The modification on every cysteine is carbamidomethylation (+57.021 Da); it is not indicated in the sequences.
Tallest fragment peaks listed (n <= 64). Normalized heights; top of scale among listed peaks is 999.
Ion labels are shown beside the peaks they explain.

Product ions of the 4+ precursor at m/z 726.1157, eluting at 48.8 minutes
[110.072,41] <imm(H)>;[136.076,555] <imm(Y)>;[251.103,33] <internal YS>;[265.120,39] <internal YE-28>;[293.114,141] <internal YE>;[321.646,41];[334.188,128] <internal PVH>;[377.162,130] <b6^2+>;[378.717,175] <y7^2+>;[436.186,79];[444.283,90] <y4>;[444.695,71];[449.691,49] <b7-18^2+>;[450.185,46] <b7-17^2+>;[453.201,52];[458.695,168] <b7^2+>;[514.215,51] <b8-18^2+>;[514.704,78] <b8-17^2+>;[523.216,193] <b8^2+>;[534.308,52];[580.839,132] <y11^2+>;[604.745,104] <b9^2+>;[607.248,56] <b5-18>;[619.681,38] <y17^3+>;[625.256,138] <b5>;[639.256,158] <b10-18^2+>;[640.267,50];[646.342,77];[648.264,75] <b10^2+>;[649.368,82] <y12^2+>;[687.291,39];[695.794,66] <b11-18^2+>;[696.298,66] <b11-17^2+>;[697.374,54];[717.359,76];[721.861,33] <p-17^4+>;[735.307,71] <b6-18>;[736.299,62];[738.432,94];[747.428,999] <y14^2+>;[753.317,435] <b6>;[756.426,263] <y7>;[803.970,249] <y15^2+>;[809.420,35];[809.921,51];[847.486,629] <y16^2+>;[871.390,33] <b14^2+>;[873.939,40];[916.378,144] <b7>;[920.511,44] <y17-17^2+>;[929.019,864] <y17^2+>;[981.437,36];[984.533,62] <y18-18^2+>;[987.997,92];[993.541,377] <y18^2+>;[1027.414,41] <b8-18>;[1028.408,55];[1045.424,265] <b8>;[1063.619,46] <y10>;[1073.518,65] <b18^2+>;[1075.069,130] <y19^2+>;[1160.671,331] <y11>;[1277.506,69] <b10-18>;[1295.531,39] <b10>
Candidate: EHETQQYEYSLPVHPPPLPSQPSLK (99%)
Modified residues: none | Calculated monoisotopic mass: 2900.4345 Da | Bond coverage: 12 of 24 | Protein's organism: Homo sapiens | Residues the ladder does not order: E1-Q5, P12-V13, P16-L18, P19-Q21, P22-K25

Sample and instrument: Sample: Homo sapiens. The digestion used trypsin. Fragmentation by HCD.